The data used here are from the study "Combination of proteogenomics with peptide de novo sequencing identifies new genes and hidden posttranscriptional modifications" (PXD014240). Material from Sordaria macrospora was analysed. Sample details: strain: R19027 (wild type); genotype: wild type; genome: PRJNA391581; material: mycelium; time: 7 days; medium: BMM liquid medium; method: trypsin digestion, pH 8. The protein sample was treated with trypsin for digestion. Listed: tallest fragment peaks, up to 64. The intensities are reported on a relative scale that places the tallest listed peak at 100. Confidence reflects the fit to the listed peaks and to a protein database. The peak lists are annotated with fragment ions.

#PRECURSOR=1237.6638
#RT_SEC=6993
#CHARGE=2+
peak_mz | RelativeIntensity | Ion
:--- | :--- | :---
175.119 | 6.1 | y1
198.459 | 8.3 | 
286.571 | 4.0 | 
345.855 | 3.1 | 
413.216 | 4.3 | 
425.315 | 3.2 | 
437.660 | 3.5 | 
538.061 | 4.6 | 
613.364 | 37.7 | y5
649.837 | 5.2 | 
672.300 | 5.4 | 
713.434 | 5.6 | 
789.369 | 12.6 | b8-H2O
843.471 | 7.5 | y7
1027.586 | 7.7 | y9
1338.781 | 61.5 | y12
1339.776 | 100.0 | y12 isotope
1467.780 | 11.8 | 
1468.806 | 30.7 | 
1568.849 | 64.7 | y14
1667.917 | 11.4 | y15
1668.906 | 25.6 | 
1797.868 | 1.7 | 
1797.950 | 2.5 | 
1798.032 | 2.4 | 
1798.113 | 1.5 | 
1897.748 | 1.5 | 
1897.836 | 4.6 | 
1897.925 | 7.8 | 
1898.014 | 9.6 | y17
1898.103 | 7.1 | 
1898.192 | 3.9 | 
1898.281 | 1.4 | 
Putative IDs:
1. GATTFVTEVTEPTLALMVPLLDR [very likely]
Precursor error: -0.3 ppm; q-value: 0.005; From protein: Elongation factor 3 (SMACR_03040, A0A8S8ZNZ7); Precursor neutral mass: 2473.313 Da; Order not fixed by the main ion series: G1-V6, T7-E8, T10-E11, P12-L14, A15-L16, M17-V18, P19-D22